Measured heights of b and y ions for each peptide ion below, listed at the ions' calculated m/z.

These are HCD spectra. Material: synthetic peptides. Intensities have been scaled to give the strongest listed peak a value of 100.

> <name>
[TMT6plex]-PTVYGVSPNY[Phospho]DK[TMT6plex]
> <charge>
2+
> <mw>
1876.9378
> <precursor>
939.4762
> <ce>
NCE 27
376.276	100 (y1)
1032.460	50 (y6)
846.492	48 (b6)
527.339	42 (b3)
945.428	40 (y5)
690.402	36 (b4)
933.524	29 (b7)
1502.677	25 (b11)
1351.613	22 (y9)
428.271	21 (b2)
1188.550	21 (y8)
747.424	13 (b5)
1131.528	7 (y7)
491.303	6 (y2)
1450.682	6 (y10)

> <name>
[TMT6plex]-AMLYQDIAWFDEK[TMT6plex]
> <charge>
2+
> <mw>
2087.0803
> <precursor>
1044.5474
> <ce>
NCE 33
505.318	100 (y2)
951.481	74 (b6)
545.332	69 (b3)
432.248	67 (b2)
301.207	46 (b1)
376.276	46 (y1)
1024.530	38 (y6)
708.395	37 (b4)
767.414	35 (y4)
953.493	35 (y5)
1135.602	32 (b8)
620.345	28 (y3)
1064.565	27 (b7)
1137.614	27 (y7)
836.454	21 (b5)
1252.641	13 (y8)
1380.700	11 (y9)
1543.763	11 (y10)
1321.681	8 (b9)
1583.777	8 (b11)
1656.847	4 (y11)
1468.750	3 (b10)
1787.888	3 (y12)
1712.819	2 (b12)

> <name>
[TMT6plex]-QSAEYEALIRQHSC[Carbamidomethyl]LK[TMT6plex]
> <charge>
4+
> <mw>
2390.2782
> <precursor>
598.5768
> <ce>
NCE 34
645.341	100 (b4)
727.927	68 (y10^2)
376.276	55 (y1)
635.866	45 (y8^2)
692.408	42 (y9^2)
792.448	35 (y11^2)
489.360	29 (y2)
516.298	29 (b3)
649.390	26 (y3)
579.324	23 (y7^2)
808.404	23 (b5)
828.439	23 (b12^2)
485.620	16 (y10^3)
759.909	16 (b11^2)
445.261	13 (b2)
581.639	13 (b13^3)
736.422	13 (y4)
873.980	13 (y12^2)
358.229	10 (b1)
582.989	10 (y12^3)
626.003	10 (y13^3)
937.446	10 (b6)
1008.484	10 (b7)
461.941	6 (y9^3)
552.628	6 (b12^3)
695.880	6 (b10^2)
325.199	3 (y3^2)
368.715	3 (y4^2)
437.244	3 (y5^2)
528.634	3 (y11^3)
634.982	3 (b14^3)
873.481	3 (y5)

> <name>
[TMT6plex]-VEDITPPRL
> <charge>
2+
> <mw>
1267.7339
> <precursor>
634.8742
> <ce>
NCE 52
573.308	100 (b3)
329.239	23 (b1)
458.281	18 (b2)
482.309	13 (y4)
583.356	12 (y5)
686.392	10 (b4)
385.256	5 (y3)
288.203	3 (y2)
696.440	3 (y6)
787.440	3 (b5)

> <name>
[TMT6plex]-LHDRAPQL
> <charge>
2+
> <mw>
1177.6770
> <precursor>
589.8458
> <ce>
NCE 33
595.340	100 (b3)
584.352	95 (y5)
836.437	72 (y7)
343.254	62 (b1)
524.298	61 (b7^2)
357.213	58 (y3)
376.224	49 (b4^2)
411.743	44 (b5^2)
699.378	26 (y6)
460.269	25 (b6^2)
428.250	18 (y4)
480.313	13 (b2)
822.478	11 (b5)
418.722	10 (y7^2)
751.441	10 (b4)
260.160	8 (y2)

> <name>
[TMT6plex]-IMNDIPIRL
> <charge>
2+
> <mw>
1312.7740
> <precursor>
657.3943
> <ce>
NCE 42
703.365	100 (b4)
498.340	64 (y4)
611.424	55 (y5)
343.254	31 (b1)
816.449	18 (b5)
474.295	12 (b2)
588.338	10 (b3)
971.534	8 (y8)
288.203	7 (y2)
591.847	2 (b8^2)
726.451	2 (y6)
840.494	2 (y7)
913.501	2 (b6)
1026.586	2 (b7)
401.287	1 (y3)

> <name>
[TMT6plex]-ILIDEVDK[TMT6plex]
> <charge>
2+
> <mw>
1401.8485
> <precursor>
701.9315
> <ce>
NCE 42
343.254	100 (b1)
376.276	94 (y1)
456.338	72 (b2)
684.449	44 (b4)
719.414	26 (y4)
491.303	25 (y2)
569.422	21 (b3)
813.492	20 (b5)
834.441	20 (y5)
590.371	17 (y3)
1060.609	14 (y7)
947.525	12 (y6)
1027.587	11 (b7)
912.560	6 (b6)

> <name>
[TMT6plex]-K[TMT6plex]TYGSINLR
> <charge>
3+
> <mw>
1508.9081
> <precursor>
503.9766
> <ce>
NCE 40
498.300	100 (b5^2)
175.119	79 (y1)
611.863	45 (b7^2)
454.784	27 (b4^2)
923.495	26 (y8)
554.842	25 (b6^2)
659.383	25 (y6)
822.447	17 (y7)
344.742	13 (b2^2)
294.218	13 (b1^2)
668.405	11 (b8^2)
426.273	10 (b3^2)
288.203	9 (y2)
995.593	7 (b5)
402.246	6 (y3)
602.362	6 (y5)
515.330	6 (y4)
587.428	4 (b1)
908.561	2 (b4)
1222.720	2 (b7)
688.476	2 (b2)
851.539	2 (b3)
1108.677	2 (b6)
411.727	1 (y7^2)

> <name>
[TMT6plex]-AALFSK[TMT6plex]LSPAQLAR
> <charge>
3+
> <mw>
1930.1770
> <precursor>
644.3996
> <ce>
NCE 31
638.905	100 (b8^2)
879.040	76 (b13^2)
786.979	72 (b11^2)
175.119	68 (y1)
538.847	42 (b6^2)
595.389	42 (b7^2)
815.996	42 (y13^2)
843.521	37 (b12^2)
655.389	36 (y6)
722.950	32 (b10^2)
723.935	32 (y11^2)
742.421	30 (y7)
780.477	29 (y12^2)
301.207	26 (b1)
855.505	25 (y8)
485.328	21 (b3)
650.401	21 (y10^2)
372.244	18 (b2)
632.397	14 (b4)
719.429	10 (b5)
606.885	7 (y9^2)
246.156	6 (y2)
359.240	6 (y3)
487.299	6 (y4)

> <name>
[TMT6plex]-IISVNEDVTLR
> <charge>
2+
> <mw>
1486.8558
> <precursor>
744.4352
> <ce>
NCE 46
175.119	100 (y1)
343.254	88 (b1)
488.319	68 (y4)
543.370	63 (b3)
456.338	44 (b2)
1000.551	23 (b7)
642.439	21 (b4)
756.482	19 (b5)
288.203	17 (y2)
603.346	13 (y5)
389.251	12 (y3)
1032.532	6 (y9)
885.524	5 (b6)
1145.616	5 (y10)
846.432	4 (y7)
732.389	3 (y6)
945.500	3 (y8)

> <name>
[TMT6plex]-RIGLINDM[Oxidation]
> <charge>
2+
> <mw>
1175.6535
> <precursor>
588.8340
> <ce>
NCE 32
506.311	100 (b7^2)
448.798	12 (b6^2)
166.053	7 (y1)
782.545	7 (b5)
281.080	6 (y2)
669.461	5 (b4)
896.588	5 (b6)
386.271	4 (b1)
391.776	4 (b5^2)
395.123	4 (y3)
1011.615	4 (b7)
335.234	2 (b4^2)
508.207	1 (y4)

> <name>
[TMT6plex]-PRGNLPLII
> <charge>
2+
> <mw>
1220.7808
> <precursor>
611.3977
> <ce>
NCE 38
489.308	100 (b7^2)
432.766	94 (b6^2)
977.609	38 (b7)
545.850	27 (b8^2)
384.240	23 (b5^2)
767.473	19 (b5)
739.471	13 (y7)
245.186	12 (y2)
132.102	4 (y1)
327.698	4 (b4^2)
654.388	4 (b4)
455.323	3 (y4)
1090.693	3 (b8)
864.525	2 (b6)
483.324	1 (b2)

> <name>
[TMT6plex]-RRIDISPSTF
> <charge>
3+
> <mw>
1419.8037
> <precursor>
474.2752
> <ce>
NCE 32
166.086	100 (y1)
577.846	91 (b8^2)
385.745	84 (b4^2)
485.803	56 (b6^2)
628.370	27 (b9^2)
267.134	23 (y2)
442.287	11 (b5^2)
534.330	8 (b7^2)
271.690	3 (b2^2)
328.232	2 (b3^2)
451.219	2 (y4)
770.483	2 (b4)